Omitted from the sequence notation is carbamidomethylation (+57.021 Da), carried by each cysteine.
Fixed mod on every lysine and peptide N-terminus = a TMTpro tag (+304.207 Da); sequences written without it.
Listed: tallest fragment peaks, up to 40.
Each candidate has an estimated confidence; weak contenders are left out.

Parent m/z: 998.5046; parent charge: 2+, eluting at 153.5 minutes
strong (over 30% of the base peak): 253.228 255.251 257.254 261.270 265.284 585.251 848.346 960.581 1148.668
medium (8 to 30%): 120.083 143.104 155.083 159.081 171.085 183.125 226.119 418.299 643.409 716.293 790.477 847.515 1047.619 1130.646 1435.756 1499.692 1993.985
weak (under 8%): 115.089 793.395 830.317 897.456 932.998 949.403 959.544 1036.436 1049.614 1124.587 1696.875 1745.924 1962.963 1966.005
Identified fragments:
y8: 848.346
y9 +T: 949.403
y10 +S: 1036.436
b1 +L: 418.299
b3 +PQ: 643.409
b4 +F: 790.477
b5 +G: 847.515
b6 +I: 960.581
b7 +S: 1047.619
b8 +T: 1148.668
b8-H2O: 1130.646
internal PG: 155.083
internal PQ: 226.119
internal PGSDLD: 585.251
immonium F: 120.083
Candidate: LPQFGISTPGSDLDMN, fairly confident
Formula: C81[13C]7H139N19[15N]2O29S
Explained intensity: 51%
Backbone bonds with an ion: 7 of 15
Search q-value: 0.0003
Order not fixed by the main ion series: P2-Q3, P9-N16

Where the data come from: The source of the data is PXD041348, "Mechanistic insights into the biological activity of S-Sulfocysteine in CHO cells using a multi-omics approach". The sample comes from Cricetulus griseus. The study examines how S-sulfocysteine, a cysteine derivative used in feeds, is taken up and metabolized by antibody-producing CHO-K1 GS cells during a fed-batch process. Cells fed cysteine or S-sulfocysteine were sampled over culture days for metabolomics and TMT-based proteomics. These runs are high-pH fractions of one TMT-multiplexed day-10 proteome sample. Sample details: run type: fraction series; strain: CHO-K1 GS; material: cells; extract: tryptic peptides, high pH reversed-phase fraction; fraction: fraction 3. Protein cleavage by trypsin. The experiment used timsTOF Pro as its mass spectrometer.